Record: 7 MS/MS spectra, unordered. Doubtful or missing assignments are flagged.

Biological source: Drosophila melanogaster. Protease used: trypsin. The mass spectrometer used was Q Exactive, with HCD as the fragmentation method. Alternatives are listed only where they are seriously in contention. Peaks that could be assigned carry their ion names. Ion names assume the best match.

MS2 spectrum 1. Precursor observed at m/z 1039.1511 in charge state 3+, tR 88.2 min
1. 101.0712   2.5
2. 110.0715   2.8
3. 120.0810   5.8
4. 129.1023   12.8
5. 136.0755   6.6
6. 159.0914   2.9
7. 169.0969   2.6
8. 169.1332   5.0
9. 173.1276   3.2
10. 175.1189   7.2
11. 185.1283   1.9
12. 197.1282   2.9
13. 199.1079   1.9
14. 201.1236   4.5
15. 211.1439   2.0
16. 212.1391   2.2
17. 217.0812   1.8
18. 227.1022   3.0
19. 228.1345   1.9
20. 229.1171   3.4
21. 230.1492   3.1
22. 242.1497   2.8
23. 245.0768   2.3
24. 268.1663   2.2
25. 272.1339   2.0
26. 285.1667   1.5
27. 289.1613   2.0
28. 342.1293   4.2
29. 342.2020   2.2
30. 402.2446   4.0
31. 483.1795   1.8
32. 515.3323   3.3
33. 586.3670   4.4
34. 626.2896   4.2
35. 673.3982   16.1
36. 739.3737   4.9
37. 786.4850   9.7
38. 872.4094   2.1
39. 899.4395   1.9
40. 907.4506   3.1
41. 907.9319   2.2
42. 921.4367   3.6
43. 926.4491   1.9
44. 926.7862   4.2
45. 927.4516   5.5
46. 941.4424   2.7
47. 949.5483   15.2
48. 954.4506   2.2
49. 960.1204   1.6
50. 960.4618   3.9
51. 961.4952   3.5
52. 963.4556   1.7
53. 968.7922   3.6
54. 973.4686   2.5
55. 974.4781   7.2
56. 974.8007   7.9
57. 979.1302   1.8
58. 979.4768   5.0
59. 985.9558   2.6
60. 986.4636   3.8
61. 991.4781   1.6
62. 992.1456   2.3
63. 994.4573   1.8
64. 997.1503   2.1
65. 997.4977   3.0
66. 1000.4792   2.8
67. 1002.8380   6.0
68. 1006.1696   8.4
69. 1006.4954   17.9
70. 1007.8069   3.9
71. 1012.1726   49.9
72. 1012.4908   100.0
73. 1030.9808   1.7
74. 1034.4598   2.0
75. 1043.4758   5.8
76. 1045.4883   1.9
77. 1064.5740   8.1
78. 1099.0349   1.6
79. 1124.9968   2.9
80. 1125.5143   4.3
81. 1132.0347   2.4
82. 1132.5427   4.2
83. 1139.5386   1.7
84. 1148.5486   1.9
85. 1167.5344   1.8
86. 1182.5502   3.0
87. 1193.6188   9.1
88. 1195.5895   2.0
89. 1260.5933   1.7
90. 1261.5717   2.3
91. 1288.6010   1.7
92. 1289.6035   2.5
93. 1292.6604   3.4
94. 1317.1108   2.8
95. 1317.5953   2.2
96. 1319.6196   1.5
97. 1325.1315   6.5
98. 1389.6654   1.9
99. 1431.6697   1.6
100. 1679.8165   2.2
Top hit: unidentified
Precursor neutral mass: 3114.431 Da

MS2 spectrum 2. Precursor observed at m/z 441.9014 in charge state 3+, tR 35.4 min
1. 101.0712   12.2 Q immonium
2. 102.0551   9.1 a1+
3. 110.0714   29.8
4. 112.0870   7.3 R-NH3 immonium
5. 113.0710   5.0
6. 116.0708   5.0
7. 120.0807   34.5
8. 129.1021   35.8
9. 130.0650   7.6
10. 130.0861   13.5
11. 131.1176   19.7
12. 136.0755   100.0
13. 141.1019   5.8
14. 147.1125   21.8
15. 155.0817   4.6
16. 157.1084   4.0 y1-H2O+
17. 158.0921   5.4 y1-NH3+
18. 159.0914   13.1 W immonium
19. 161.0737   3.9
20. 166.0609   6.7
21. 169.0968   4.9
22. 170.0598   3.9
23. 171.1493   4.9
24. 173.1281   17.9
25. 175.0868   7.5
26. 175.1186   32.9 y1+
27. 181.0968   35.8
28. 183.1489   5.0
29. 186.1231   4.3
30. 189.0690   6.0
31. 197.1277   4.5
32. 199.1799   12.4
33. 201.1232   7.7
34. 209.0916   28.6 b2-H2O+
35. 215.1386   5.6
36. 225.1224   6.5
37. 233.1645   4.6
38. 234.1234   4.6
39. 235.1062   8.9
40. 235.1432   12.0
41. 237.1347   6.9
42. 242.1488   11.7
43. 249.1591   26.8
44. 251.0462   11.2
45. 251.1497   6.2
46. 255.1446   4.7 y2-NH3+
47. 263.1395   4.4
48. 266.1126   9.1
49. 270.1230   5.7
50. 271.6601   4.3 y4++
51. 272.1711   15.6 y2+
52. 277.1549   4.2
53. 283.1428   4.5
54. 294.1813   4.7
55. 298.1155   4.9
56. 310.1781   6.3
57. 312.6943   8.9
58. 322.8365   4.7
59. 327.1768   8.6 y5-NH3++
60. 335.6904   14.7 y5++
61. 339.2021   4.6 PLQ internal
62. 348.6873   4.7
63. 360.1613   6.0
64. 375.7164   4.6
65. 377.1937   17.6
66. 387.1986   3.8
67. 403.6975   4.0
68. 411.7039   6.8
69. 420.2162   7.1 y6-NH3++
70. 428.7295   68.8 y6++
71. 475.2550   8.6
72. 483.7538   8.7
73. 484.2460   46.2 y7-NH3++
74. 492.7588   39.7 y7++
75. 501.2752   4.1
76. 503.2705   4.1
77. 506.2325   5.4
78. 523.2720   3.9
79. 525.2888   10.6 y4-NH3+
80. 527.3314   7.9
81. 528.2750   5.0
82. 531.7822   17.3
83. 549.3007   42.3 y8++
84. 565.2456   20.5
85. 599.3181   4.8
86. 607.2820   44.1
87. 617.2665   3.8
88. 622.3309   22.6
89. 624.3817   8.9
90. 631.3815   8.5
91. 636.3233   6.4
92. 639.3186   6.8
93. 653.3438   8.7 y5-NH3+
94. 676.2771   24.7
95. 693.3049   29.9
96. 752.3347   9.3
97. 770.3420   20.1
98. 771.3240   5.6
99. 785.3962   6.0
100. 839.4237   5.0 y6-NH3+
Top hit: EPLQWQNRPR
Estimated probability: 99%
Other candidates: -
Chemical formula: C58H90N20O16
Precursor error: -1.5 ppm
Matched intensity: 30%
Bonds covered: 7 of 9
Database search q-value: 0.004
Precursor neutral mass: 1322.682 Da
Order not fixed by the main ion series: E1-P2, N7-R8

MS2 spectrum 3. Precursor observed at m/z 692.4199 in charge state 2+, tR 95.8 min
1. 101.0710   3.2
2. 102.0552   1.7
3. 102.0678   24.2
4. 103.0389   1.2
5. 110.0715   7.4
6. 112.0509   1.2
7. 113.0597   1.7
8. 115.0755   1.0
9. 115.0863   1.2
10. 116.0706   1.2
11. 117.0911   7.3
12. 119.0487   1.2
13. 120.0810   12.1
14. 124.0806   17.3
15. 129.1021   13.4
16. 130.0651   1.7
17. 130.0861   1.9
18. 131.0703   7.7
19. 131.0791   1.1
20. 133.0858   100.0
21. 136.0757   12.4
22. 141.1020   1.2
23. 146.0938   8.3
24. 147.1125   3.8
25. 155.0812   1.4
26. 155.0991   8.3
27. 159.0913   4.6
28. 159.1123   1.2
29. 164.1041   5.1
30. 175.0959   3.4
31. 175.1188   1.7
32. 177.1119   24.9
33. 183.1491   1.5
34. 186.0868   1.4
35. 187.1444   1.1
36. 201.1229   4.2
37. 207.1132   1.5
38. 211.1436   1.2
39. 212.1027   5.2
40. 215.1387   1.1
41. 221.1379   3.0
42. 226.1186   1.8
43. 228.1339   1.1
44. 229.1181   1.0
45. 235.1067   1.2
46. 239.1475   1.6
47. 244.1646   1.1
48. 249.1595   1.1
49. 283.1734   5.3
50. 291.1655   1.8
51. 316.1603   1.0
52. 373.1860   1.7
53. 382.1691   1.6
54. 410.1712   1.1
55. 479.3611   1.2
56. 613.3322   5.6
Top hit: not identified
Precursor neutral mass: 1382.825 Da

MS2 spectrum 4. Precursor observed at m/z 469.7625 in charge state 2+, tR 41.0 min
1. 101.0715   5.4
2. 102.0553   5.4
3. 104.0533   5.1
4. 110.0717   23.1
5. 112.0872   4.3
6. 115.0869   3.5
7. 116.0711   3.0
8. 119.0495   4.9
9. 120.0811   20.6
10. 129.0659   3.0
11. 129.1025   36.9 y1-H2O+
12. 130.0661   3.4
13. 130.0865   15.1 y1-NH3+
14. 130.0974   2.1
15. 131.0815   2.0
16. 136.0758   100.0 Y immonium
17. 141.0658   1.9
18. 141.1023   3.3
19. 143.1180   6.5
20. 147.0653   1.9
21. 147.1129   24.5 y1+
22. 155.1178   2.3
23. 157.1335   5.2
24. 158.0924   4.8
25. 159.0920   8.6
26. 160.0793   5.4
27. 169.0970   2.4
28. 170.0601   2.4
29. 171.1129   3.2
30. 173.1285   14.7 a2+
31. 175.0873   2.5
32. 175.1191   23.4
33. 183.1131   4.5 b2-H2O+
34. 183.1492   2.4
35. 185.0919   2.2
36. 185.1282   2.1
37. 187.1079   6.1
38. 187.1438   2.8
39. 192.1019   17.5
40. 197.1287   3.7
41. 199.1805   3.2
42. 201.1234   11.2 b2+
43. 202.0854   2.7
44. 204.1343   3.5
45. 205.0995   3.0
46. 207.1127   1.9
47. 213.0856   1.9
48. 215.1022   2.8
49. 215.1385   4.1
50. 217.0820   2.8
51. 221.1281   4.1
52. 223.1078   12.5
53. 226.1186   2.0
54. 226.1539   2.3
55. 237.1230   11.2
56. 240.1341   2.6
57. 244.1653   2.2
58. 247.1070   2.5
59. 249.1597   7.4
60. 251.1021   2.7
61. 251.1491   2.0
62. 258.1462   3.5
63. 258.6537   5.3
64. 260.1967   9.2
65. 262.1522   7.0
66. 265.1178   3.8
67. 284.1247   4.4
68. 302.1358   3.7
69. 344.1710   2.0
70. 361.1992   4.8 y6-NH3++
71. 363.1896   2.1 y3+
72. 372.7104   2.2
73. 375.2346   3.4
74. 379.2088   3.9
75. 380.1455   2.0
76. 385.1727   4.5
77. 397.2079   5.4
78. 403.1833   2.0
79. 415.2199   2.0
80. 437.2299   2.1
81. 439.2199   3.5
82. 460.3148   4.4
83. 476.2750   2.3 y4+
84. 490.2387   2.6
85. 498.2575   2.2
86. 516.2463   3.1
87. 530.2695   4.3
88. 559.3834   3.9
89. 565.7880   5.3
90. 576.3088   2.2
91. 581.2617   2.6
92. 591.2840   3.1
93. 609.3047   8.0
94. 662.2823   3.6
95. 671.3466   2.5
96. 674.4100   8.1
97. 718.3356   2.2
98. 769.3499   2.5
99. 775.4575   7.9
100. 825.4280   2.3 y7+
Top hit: ISYVLTDK
Estimated probability: 65%
Other candidates: -
Precursor neutral mass: 937.510 Da

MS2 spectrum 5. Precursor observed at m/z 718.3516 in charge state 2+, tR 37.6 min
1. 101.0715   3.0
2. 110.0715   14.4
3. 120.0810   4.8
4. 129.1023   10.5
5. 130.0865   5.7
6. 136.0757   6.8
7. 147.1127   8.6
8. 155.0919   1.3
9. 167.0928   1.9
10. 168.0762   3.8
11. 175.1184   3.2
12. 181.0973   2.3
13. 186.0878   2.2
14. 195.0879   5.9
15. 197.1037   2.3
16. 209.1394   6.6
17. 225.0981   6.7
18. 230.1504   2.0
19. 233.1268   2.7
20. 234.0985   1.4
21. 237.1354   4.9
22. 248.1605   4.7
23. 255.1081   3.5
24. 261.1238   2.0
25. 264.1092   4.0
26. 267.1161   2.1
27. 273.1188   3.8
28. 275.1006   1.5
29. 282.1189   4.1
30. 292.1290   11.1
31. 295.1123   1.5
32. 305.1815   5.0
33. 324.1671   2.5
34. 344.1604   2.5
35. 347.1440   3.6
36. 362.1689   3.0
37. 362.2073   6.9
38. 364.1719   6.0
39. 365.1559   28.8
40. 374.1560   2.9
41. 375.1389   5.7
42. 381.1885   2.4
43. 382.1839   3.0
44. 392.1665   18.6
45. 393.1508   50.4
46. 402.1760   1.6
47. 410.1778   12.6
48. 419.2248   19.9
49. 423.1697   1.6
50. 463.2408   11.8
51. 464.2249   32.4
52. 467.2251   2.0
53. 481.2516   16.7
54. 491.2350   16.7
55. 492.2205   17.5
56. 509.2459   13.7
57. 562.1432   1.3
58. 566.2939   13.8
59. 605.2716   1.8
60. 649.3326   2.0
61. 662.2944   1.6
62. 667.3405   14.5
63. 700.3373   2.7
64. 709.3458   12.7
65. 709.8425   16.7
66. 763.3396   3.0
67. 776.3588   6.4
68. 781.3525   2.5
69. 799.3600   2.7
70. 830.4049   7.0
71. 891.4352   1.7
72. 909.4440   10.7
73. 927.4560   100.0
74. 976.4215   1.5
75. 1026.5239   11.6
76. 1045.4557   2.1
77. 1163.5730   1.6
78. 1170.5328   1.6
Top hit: no reliable match
Precursor neutral mass: 1434.689 Da

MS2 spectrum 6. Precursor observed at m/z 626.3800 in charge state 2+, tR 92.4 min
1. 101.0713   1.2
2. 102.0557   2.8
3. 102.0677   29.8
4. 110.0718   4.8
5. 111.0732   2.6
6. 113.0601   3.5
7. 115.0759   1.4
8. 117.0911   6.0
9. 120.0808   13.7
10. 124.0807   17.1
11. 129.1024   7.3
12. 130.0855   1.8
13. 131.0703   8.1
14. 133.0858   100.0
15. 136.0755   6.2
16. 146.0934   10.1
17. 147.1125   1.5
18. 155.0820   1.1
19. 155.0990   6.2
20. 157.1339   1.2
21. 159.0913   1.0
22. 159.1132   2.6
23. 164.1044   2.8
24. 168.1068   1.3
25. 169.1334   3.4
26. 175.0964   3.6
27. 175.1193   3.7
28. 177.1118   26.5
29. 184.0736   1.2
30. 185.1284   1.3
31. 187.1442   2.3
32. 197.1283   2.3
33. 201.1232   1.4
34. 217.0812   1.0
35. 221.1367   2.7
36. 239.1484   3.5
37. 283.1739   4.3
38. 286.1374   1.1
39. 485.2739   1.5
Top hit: no confident match
Precursor neutral mass: 1250.745 Da

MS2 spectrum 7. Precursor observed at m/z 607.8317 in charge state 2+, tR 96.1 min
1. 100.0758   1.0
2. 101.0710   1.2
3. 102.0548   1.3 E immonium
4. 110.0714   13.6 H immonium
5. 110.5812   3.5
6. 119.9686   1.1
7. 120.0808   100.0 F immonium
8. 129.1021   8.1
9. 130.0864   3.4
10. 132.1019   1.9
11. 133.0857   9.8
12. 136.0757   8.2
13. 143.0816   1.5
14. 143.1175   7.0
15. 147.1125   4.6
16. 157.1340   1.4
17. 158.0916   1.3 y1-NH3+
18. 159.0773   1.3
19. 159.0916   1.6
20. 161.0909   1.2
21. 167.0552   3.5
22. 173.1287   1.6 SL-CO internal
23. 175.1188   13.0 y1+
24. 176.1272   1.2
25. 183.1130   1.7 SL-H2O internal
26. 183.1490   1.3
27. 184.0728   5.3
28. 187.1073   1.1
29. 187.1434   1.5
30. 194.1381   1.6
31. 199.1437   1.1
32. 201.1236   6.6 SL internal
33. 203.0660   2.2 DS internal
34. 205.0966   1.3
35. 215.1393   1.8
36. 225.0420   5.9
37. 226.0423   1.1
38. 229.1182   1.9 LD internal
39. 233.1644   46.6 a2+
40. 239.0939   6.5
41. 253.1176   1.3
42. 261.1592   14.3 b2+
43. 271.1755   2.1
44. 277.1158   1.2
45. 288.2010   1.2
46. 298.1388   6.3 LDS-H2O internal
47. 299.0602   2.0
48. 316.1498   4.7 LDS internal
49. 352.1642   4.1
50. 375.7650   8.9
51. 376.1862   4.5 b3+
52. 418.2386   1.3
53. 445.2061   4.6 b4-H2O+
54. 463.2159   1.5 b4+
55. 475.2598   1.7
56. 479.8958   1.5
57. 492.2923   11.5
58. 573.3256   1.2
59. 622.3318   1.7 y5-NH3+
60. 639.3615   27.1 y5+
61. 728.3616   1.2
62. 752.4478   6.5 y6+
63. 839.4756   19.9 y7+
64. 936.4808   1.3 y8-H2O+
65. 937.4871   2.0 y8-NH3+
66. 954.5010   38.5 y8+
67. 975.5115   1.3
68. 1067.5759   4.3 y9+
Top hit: FLDSLVEHVR
Estimated probability: 35%
Other candidates: FLDLSVEHVR (25%)
The peaks leave doubt about the order of one residue pair.
Precursor neutral mass: 1213.649 Da